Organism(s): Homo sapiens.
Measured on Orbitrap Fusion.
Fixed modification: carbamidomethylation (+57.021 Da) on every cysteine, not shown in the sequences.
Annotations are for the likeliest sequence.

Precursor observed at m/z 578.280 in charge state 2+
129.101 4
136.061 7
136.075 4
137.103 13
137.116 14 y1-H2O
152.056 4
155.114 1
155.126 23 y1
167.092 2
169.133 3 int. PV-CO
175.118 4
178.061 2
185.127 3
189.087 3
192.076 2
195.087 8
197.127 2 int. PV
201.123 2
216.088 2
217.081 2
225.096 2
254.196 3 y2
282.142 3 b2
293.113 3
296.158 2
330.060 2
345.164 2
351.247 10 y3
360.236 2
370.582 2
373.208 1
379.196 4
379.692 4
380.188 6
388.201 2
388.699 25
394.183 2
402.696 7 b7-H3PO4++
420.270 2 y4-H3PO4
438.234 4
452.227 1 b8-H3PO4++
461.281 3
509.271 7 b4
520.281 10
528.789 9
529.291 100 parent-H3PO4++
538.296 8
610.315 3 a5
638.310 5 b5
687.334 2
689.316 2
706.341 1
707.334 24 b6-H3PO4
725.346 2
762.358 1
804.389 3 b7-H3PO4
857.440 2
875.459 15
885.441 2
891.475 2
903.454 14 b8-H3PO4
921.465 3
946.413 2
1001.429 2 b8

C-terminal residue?
Lysine, symbol K.

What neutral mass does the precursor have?
That works out to 1154.545 Da: (m/z − 1.00728) × 2.

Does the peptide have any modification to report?
Yes, report a heavy SILAC label on R1, phosphorylation on S6 and a heavy SILAC label on K9.

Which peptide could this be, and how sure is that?
R[Label:13C(6)15N(4)]DLNES[Phospho]PVK[Label:13C(6)15N(2)] (confidence 99%)

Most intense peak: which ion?
It is parent-H3PO4++ at m/z 529.291: the whole peptide after loss of phosphoric acid.

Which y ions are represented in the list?
y1, y2 and y3.

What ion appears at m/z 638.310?
At m/z 638.310 the ion is b5, which denotes the first 5 residues (RDLNE), charge 1+.